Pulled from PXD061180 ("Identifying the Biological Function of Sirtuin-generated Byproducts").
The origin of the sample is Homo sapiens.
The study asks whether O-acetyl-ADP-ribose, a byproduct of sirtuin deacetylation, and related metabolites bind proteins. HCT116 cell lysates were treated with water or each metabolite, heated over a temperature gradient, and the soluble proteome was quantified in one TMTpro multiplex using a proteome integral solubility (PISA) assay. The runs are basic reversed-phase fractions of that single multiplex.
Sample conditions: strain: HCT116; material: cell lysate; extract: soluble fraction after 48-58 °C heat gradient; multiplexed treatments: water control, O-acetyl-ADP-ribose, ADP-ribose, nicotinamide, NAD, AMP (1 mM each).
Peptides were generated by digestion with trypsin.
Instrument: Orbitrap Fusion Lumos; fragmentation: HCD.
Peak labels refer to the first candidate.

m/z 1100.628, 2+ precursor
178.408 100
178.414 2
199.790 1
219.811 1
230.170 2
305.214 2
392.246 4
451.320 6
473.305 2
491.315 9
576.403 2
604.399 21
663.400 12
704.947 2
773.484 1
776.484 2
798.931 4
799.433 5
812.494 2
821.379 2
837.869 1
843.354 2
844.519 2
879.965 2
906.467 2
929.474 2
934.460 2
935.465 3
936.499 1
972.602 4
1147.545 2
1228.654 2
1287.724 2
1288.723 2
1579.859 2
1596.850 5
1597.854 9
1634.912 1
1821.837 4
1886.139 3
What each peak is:
intact tag: 305.214
b1: 392.246
y1: 451.320
b2-H2O: 473.305
b2: 491.315
a3: 576.403
b3: 604.399
y3: 663.400
y4: 776.484
y13²⁺: 798.931
y13²⁺+i: 799.433
y6: 972.602
b10: 1228.654
y10: 1287.724
y10+i: 1288.723
y13: 1596.850
y13+i: 1597.854
b14: 1634.912
Call: (+304.21)-SVLPPDGNGSPVLPDK(+304.21) (confidence 99%)
Mods: a TMTpro tag on the N-terminus and a TMTpro tag on K16 | Formula: C86[13C]14H164N20[15N]4O30 | Theoretical neutral mass: 2199.2396 Da | Bonds covered: 9 of 15 | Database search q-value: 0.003 | From protein: ADP-ribosylation factor-like protein 6-interacting protein 6 (ARL6IP6, Q8N6S5) | Location: 71-86 | Precursor neutral mass: 2199.241 Da